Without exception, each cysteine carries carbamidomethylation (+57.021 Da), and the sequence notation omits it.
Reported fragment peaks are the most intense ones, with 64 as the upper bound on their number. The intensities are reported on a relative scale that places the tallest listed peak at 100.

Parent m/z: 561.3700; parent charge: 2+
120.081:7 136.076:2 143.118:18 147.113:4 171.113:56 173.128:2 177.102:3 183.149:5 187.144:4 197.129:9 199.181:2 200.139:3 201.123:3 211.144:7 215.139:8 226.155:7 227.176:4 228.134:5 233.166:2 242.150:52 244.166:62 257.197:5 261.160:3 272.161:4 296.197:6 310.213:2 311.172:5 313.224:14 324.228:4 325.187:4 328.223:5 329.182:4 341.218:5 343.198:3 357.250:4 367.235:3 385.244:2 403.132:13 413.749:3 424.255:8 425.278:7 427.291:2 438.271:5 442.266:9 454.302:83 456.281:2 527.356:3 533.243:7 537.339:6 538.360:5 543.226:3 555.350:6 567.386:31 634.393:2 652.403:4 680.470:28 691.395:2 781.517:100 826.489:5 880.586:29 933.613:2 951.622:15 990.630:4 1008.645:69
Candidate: IGAVTLLPLPK, 0.99
Modifications: none
Chemical formula: C54H96N12O13
Precursor mass error: +3.1 ppm
Matched intensity: 88%
Order taken from the database: none
Fragment ions: [(147.113, "y1 +K"), (244.166, "y2 +P"), (357.250, "y3 +L"), (454.302, "y4 +P"), (567.386, "y5 +L"), (680.470, "y6 +L"), (781.517, "y7 +T"), (880.586, "y8 +V"), (951.622, "y9 +A"), (1008.645, "y10 +G"), (171.113, "b2 +IG"), (242.150, "b3 +A"), (341.218, "b4 +V"), (442.266, "b5 +T"), (555.350, "b6 +L"), (226.155, "y2-H2O"), (933.613, "y9-H2O"), (990.630, "y10-H2O"), (424.255, "b5-H2O"), (537.339, "b6-H2O"), (143.118, "a2"), (313.224, "a4"), (527.356, "a6"), (173.128, "internal VT-CO"), (183.149, "internal LP-CO"), (187.144, "internal TL-CO"), (197.129, "internal TL-H2O"), (199.181, "internal LL-CO"), (201.123, "internal VT"), (211.144, "internal LP"), (215.139, "internal TL"), (227.176, "internal LL"), (228.134, "internal GAV"), (272.161, "internal AVT"), (310.213, "internal TLL-H2O"), (324.228, "internal LLP"), (328.223, "internal TLL"), (329.182, "internal GAVT"), (385.244, "internal AVTL"), (425.278, "internal TLLP"), (427.291, "internal VTLL")]

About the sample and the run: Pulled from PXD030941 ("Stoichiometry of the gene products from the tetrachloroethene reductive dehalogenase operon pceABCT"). Enzyme: trypsin. The mass spectrometer used for acquisition was Orbitrap Exploris 480.